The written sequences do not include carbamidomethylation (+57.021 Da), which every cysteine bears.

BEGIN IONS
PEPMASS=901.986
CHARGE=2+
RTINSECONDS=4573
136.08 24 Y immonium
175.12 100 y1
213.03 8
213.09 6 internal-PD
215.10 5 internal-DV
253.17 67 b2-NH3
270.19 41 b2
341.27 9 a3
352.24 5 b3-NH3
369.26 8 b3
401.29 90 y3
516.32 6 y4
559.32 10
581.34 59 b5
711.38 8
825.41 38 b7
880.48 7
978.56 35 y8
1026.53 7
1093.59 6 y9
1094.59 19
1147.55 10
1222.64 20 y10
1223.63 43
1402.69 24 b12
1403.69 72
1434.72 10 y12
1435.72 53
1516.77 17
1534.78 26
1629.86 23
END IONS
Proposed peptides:
1. LRVPDEDVTYVDLIR [confident]
Theoretical neutral mass: 1801.9574 Da | Matched intensity: 65% | Backbone bonds with an ion: 8 of 14 | From protein: Glutamate--tRNA ligase (gltX, A0A4Y4B246) | Order taken from the database: L1-R2, P4-D5, V8-V11

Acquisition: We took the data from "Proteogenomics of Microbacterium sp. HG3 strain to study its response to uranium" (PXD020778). The sample under study is from Microbacterium sp. Experimental condition: strain: HG3. The digestion used trypsin. Instrument of acquisition: Q Exactive HF.